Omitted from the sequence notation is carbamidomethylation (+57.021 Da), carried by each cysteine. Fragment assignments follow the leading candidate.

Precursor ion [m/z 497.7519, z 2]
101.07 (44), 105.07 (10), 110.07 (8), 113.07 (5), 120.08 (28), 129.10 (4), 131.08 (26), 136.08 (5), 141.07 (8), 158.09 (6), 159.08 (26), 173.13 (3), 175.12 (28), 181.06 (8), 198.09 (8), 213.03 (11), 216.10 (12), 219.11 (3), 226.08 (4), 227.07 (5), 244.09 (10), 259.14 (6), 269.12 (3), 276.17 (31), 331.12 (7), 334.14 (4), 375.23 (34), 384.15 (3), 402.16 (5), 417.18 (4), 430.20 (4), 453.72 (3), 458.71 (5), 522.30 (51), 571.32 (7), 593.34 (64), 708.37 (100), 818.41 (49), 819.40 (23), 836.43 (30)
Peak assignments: imm. Q = 101.07, imm. F = 120.08, a2 = 131.08, b2-H2O = 141.07, y1-NH3 = 158.09, b2 = 159.08, y1 = 175.12, internal SQ-H2O = 198.09, internal SQ = 216.10, internal AF = 219.11, internal QD = 244.09, a3 = 259.14, b3-H2O = 269.12, y2 = 276.17, internal SQD = 331.12, internal DAF = 334.14, y3 = 375.23, b4-H2O = 384.15, b4 = 402.16, y8-NH3^2 = 453.72, y4 = 522.30, y5 = 593.34, y6 = 708.37, y7-H2O = 818.41, y7-NH3 = 819.40, y7 = 836.43
Peptide call: ASQDAFVTR
Conf.: near certain, 99%
Error: +1.3 ppm
Share of listed intensity explained: 88%
Bonds covered: 7 of 8
Protein match: Fructose-bisphosphate aldolase B (aldob, Q8JH71)
Species: Danio rerio

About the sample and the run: The sample material stems from Danio rerio. Experimental condition: material: larval heads. The sample was digested using trypsin. Source instrument: Q Exactive. Peaks come from MaxQuant's processed lists, in which most multiply charged fragments are given as 1+.